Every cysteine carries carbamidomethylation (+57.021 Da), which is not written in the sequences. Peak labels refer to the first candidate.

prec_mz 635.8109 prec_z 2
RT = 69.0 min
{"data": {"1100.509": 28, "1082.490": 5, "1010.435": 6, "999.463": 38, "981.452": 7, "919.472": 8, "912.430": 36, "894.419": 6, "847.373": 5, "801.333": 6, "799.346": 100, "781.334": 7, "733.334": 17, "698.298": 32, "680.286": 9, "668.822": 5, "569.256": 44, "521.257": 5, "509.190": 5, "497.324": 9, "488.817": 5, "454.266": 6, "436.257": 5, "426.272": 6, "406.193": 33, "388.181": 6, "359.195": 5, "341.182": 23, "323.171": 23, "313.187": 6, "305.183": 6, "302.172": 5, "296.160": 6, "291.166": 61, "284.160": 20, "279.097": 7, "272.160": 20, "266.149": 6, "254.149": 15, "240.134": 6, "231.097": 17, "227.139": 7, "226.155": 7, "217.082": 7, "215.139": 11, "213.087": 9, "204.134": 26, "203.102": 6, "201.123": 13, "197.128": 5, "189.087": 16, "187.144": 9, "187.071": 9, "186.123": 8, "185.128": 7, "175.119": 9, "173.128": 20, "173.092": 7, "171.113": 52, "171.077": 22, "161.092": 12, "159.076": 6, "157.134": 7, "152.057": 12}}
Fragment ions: 204.134 (y2 +GK), 291.166 (y3 +S), 406.193 (y4 +D), 569.256 (y5 +Y), 698.298 (y6 +E), 799.346 (y7 +T), 912.430 (y8 +L), 999.463 (y9 +S), 1100.509 (y10 +T), 171.113 (b2 +GL), 272.160 (b3 +T), 359.195 (b4 +S), 186.123 (y2-H2O), 388.181 (y4-H2O), 680.286 (y6-H2O), 781.334 (y7-H2O), 894.419 (y8-H2O), 981.452 (y9-H2O), 1082.490 (y10-H2O), 254.149 (b3-H2O), 341.182 (b4-H2O), 454.266 (b5-H2O), 161.092 (int TS-CO), 171.077 (int TS-H2O), 173.128 (int SL-CO), 187.144 (int LT-CO), 189.087 (int TS), 197.128 (int LT-H2O), 201.123 (int SL), 203.102 (int TE-CO), 213.087 (int TE-H2O), 215.139 (int LT), 231.097 (int TE), 279.097 (int YD), 284.160 (int LTS-H2O), 302.172 (int LTS), 509.190 (int TEYD)
Proposed peptides:
1. GLTSLTEYDSGK (high)
PTMs: none; Calculated monoisotopic mass: 1269.6089 Da; Backbone bonds with an ion: 9 of 11; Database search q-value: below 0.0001; Precursor neutral mass: 1269.607 Da

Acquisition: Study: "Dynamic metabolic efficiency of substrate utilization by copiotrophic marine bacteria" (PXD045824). Organisms in this study: Alteromonas macleodii and Ruegeria pomeroyi DSS-3. Sample conditions: strain: DSS-3; material: cells; medium: glucose + acetate. Protease for the digest: trypsin. MS used: Orbitrap Fusion.